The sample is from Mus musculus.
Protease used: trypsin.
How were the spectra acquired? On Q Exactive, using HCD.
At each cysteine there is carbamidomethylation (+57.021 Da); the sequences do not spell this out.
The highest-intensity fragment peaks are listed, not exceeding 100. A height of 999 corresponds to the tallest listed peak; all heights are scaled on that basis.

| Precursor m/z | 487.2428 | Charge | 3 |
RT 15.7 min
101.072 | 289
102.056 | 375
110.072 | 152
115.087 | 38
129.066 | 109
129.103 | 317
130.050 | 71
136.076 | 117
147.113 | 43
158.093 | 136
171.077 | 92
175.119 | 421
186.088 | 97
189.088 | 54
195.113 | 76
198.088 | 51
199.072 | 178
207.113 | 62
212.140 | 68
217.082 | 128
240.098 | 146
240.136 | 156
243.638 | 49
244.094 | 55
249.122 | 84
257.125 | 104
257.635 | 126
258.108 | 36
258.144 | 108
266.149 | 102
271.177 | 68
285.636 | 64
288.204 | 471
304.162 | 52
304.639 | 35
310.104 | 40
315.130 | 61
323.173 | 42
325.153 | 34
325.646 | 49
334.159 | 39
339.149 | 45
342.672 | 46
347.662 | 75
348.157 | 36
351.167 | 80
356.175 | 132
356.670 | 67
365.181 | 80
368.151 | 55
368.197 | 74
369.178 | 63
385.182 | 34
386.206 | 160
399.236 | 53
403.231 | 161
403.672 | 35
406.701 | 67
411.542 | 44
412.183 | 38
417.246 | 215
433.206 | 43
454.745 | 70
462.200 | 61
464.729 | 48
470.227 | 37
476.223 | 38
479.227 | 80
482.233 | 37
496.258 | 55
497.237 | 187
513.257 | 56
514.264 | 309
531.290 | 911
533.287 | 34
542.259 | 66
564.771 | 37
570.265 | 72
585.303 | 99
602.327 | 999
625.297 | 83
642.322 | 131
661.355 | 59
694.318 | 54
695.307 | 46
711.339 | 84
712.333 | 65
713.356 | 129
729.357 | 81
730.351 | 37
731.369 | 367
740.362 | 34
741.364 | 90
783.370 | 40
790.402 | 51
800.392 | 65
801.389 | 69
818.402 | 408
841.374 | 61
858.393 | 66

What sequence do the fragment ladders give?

Charge 3+ and m/z 487.2428 put the neutral mass of the precursor at 1458.707 Da.

y ladder, read from the C-terminal end, beginning with water plus a proton (19.018):
y1 175.119: +156.101 = R
y2 288.204: +113.085 = L/I
y3 417.246: +129.042 = E
y4 531.290: +114.044 = N
y5 602.327: +71.037 = A
y6 731.369: +129.042 = E
y7 818.402: +87.033 = S
Subtract the last y ion from the whole peptide (MH+): 641.31 = unidentified residues

Start at 1.007 (a proton) and follow the b series from the N-terminus:
b2 258.144: +257.137 = a gap that may be E + K, or R + T (this step gives no order)
b3 386.206: +128.062 = Q
b4 514.264: +128.058 = Q
b5 642.322: +128.058 = Q
b6 729.357: +87.035 = S
b7 858.393: +129.036 = E

Combined: <257.137>QQQSEANELR. These steps give only the mass of each gap. L is written for L/I.

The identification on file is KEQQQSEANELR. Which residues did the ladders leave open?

257.137 = KE (calculated 257.138)
Whole peptide: calculated 1458.706 Da, measured 1458.707.

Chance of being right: 99%
Fragment assignments: y5 at 602.327, y4 at 531.290, y2 at 288.204, y1 at 175.119, y7 at 818.402, E immonium at 102.056, y6 at 731.369, b4 at 514.264, Q immonium at 101.072, y3 at 417.246, b4-NH3 at 497.237, int(SE-H2O) at 199.072, b3 at 386.206, b2-H2O at 240.136, int(EQ-H2O) at 240.098, y1-NH3 at 158.093, b6-H2O 2+ at 356.175, b5 at 642.322, y6-H2O at 713.356, int(SE) at 217.082, b4 2+ at 257.635, b2 at 258.144, int(QQ) at 257.125, y4 2+ at 266.149, y5-NH3 at 585.303, int(AN) at 186.088, b4-NH3 2+ at 249.122, b6-H2O at 711.339, b5-NH3 at 625.297, b6 at 729.357, b6 2+ at 365.181, b3-H2O at 368.197, y2-NH3 at 271.177, b6-NH3 2+ at 356.670, b7 at 858.393, y7-H2O at 800.392, b6-NH3 at 712.333, b3-NH3 at 369.178, b7-NH3 at 841.374, int(EAN) at 315.130, b4-H2O at 496.258, int(NE) at 244.094, int(SE-CO) at 189.088, y3-H2O at 399.236, y8-H2O 2+ at 464.729, int(EQ) at 258.108, int(QQQ) at 385.182